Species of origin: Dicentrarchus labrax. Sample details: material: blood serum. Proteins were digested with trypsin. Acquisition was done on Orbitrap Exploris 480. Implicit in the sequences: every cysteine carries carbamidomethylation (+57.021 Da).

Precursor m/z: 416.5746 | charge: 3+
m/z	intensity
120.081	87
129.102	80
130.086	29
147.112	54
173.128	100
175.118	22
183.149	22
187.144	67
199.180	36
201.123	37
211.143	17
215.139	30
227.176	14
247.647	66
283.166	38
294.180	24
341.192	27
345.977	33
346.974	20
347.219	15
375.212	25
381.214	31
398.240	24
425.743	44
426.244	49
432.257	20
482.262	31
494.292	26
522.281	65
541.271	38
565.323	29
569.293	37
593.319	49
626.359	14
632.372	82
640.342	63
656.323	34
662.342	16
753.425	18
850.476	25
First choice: ILGNPLVAEHGK (confidence 0.99)
Mass error: -1.1 ppm; Cleavages seen: 7 of 11; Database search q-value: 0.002; Observed mass: 1246.702 Da; Cleavage: one end was not made by the enzyme
Peak identities: y1 at 147.112; y3 at 341.192; y5 at 541.271; y6 at 640.342; y7 at 753.425; y8 at 850.476; y8++ at 425.743; b2 at 227.176; b4 at 398.240; y1-H2O at 129.102; y1-NH3 at 130.086; b4-NH3 at 381.214; a2 at 199.180